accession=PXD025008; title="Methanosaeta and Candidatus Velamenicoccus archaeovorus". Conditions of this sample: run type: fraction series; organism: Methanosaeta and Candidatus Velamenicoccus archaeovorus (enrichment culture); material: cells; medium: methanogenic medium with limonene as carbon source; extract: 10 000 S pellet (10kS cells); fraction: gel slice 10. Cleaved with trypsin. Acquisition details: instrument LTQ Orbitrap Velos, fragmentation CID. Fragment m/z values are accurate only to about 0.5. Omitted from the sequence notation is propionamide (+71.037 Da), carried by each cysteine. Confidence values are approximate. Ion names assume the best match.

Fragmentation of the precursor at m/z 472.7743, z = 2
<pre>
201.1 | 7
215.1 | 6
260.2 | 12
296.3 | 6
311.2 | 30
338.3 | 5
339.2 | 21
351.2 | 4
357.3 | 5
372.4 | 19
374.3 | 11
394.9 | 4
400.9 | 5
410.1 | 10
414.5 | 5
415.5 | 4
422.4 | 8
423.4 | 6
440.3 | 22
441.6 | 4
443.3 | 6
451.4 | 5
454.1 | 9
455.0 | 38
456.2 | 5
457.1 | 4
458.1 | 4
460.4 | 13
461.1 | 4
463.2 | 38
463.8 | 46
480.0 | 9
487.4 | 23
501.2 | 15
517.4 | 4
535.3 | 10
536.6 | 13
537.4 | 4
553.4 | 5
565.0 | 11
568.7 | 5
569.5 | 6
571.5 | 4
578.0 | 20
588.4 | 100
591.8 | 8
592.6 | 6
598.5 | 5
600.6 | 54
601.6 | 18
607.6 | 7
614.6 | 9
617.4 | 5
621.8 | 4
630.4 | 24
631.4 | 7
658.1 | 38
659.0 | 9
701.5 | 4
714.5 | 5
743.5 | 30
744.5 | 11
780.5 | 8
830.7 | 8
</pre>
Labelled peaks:
260.2 → y2
339.2 → b4-H2O
374.3 → y3
440.3 → b5-H2O
458.1 → b5
463.8 → precursor-H2O²⁺
487.4 → y4
553.4 → b6-H2O
588.4 → y5
701.5 → y6
780.5 → b8-H2O
Peptide call: EGGITLNLK
Conf.: 98%
Not ruled out: none in contention
Modified residues: none; Chemical formula: C41H73N11O14; Mass error: +0.2 ppm; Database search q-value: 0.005; Stretches of unproven order: E1-G3, L8-K9